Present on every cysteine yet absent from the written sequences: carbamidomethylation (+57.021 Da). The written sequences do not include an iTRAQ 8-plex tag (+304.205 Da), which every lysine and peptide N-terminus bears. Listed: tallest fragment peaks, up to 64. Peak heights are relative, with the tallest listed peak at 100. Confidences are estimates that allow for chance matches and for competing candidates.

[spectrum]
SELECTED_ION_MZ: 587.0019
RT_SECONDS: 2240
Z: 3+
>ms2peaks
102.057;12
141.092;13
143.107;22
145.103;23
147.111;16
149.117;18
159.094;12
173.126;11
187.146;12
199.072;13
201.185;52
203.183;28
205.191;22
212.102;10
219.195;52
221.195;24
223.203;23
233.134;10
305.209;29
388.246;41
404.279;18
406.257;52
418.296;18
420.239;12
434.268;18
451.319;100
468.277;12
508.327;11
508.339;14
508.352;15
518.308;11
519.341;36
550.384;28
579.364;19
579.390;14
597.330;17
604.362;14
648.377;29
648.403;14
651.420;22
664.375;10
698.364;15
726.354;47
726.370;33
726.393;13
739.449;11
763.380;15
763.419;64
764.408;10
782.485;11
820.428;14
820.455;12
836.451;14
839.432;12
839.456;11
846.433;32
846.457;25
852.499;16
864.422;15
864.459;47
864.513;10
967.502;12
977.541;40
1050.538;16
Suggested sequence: TIEDTLMTVK
Certainty: 0.99
Share of listed intensity explained: 32%; Bond coverage: 8 of 9; Protein: AH domain-containing protein (ARFIP1, A0ABI7ZCG1); Protein positions: 359-368; Protein's organism: Felis catus; Measured neutral mass: 1757.984 Da
Peak identities:
| m/z | ion |
|---|---|
| 305.21 | cleaved tag |
| 406.26 | b1 |
| 451.32 | y1 |
| 519.34 | b2 |
| 550.38 | y2 |
| 648.38 | b3 |
| 763.42 | b4 |
| 782.49 | y4 |
| 846.46 | b5-H2O |
| 864.46 | b5 |
| 977.54 | b6 |

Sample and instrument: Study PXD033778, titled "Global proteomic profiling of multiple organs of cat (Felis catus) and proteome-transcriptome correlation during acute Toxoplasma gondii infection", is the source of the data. The sample is from Felis catus. Conditions of this sample: time: 7 days post-infection. Proteolysis was carried out with trypsin. For these measurements the instrument was TripleTOF 5600.